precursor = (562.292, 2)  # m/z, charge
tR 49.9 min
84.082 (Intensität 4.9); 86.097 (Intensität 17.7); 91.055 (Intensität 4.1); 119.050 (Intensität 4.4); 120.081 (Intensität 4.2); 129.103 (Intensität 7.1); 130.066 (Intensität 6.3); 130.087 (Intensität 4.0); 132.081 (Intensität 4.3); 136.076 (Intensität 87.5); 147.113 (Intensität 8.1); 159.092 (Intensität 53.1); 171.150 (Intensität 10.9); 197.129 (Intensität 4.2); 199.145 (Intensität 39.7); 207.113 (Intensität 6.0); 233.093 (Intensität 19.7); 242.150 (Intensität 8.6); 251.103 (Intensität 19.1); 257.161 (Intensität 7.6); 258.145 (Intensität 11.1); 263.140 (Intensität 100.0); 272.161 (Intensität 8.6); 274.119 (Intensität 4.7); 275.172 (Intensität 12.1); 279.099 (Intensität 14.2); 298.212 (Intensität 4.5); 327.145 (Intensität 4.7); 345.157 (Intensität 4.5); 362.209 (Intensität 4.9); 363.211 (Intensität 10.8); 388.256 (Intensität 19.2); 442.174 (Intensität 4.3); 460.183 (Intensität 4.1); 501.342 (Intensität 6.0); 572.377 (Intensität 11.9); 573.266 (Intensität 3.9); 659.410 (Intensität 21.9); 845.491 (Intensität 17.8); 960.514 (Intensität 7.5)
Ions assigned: imm(K-NH3) = 84.082, imm(L/I) = 86.097, y1-H2O = 129.103, y1-NH3 = 130.087, imm(Y) = 136.076, y1 = 147.113, imm(W) = 159.092, int LQ = 242.150, a2 = 251.103, y2-H2O = 257.161, y2-NH3 = 258.145, int SAI = 272.161, int WS = 274.119, y2 = 275.172, b2 = 279.099, int AIL = 298.212, int WSA-H2O = 327.145, int WSA = 345.157, y3 = 388.256, int DWSA = 460.183, y4 = 501.342, y5 = 572.377, y6 = 659.410, y7 = 845.491, y8 = 960.514
Matches:
- YDWSAILQK (99%)
PTMs: none | Chemical formula: C53H78N12O15 | Bonds covered: 8 of 8 | From protein: NmrA-like domain-containing protein (FUG_LOCUS145054, A0A4V6J7E9) | Residues: 330-338 | Taxon: Gibberella zeae | Order taken from the database: none

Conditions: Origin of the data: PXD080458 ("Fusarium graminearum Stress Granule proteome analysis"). Sample species: Fusarium graminearum. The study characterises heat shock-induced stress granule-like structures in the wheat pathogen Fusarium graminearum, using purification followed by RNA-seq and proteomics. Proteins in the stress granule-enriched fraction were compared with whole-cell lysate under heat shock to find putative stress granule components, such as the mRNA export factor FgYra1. Sample details: extract: stress granule-enriched fraction. enzyme=trypsin. The spectra were recorded on Q Exactive.